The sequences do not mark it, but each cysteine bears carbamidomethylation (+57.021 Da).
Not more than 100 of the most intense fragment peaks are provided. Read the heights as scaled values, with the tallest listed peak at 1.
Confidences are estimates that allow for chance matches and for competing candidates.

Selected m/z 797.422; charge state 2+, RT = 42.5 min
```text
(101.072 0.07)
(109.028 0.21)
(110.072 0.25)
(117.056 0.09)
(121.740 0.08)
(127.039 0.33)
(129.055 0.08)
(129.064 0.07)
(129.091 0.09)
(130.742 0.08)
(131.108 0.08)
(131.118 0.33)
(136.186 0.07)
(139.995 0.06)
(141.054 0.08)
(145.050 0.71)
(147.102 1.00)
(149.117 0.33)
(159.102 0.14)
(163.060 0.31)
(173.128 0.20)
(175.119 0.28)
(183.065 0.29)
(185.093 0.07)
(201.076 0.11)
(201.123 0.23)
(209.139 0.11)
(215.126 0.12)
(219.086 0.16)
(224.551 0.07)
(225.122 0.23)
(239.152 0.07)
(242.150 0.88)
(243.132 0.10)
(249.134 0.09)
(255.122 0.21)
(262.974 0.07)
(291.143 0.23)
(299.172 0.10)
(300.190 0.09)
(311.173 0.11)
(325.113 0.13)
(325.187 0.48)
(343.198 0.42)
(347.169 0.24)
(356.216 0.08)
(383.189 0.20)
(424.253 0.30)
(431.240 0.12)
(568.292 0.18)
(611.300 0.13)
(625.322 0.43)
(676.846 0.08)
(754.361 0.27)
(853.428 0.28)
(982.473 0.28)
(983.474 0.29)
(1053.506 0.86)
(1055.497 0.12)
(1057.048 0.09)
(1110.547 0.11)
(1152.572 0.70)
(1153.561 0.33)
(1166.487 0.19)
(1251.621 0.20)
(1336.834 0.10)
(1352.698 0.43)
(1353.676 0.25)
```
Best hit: LQTVVAEVEGHQQR, secure, 99%
Intensity explained: 48% | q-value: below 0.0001 | Taxon: Chlamydomonas reinhardtii | Order not fixed by the main ion series: L1-Q2
Fragment assignments: 175.119 = y1+, 431.240 = y3+, 568.292 = y4+, 625.322 = y5+, 754.361 = y6+, 853.428 = y7+, 982.473 = y8+, 1053.506 = y9+, 1152.572 = y10+, 1251.621 = y11+, 1352.698 = y12+, 676.846 = y12++, 242.150 = b2+, 343.198 = b3+, 225.122 = b2-NH3+, 325.187 = b3-H2O+, 424.253 = b4-H2O+, 173.128 = internal TV-CO, 201.123 = internal TV, 300.190 = internal TVV, 101.072 = immonium Q, 110.072 = immonium H, 983.474 = y8+ isotope

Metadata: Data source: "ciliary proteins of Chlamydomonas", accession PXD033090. Sample origin: Chlamydomonas reinhardtii. The sample: strain: 21gr (CC-1690, mt+); genotype: wild type; material: cilia. Cleaved with trypsin. Instrument: Q Exactive HF (fragmentation by HCD).